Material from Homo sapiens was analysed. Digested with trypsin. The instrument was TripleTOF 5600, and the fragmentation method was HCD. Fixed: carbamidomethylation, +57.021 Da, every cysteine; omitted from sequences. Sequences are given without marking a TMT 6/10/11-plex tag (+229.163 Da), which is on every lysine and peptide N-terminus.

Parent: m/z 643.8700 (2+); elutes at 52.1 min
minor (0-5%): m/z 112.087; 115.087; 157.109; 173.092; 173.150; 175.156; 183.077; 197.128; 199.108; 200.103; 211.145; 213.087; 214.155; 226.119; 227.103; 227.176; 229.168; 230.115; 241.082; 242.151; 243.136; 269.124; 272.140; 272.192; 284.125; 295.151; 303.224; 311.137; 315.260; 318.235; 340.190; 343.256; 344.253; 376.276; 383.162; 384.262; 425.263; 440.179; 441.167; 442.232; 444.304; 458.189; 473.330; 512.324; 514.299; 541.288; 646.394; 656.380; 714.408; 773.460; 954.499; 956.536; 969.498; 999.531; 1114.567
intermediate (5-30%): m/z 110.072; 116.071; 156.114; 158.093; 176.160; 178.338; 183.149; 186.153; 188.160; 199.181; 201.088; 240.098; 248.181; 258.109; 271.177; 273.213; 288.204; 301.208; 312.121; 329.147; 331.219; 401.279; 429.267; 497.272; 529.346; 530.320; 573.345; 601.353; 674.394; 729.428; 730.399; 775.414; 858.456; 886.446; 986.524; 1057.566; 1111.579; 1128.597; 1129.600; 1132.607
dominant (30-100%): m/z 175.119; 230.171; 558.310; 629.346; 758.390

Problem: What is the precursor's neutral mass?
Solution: The expression (m/z − 1.00728) × 2 evaluates to 1285.725 Da.

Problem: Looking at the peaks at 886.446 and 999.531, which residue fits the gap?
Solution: Difference 113.085, in line with leucine or isoleucine (L/I) (residue mass 113.084).

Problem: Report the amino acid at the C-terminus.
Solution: Arginine (R)

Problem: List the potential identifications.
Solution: AQEAEQLLR [confident, 99%]

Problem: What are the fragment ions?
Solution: 175.119 = y1 +R | 288.204 = y2 +L | 529.346 = y4 +QL | 729.428 = y6 +AE | 986.524 = y8 +QE | 301.208 = b1 +A | 429.267 = b2 +Q | 558.310 = b3 +E | 629.346 = b4 +A | 758.390 = b5 +E | 886.446 = b6 +Q | 999.531 = b7 +L | 157.109 = y1-H2O | 158.093 = y1-NH3 | 271.177 = y2-NH3 | 384.262 = y3-NH3 | 512.324 = y4-NH3 | 969.498 = y8-NH3 | 541.288 = b3-NH3 | 273.213 = a1 | 601.353 = a4 | 730.399 = a5 | 858.456 = a6 | 173.092 = EA-CO internal | 183.077 = EA-H2O internal | 199.181 = LL-CO internal | 201.088 = EA internal | 214.155 = QL-CO internal | 227.176 = LL internal | 230.115 = QE-CO internal | 240.098 = QE-H2O internal | 242.151 = QL internal | 258.109 = QE internal | 311.137 = QEA-H2O internal | 329.147 = QEA internal | 442.232 = AEQL internal | 458.189 = QEAE internal | 112.087 = imm(R-NH3) | 230.171 = cleaved tag

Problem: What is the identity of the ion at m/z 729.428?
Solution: It is y6 at m/z 729.428: the last 6 residues (AEQLLR), charge 1+.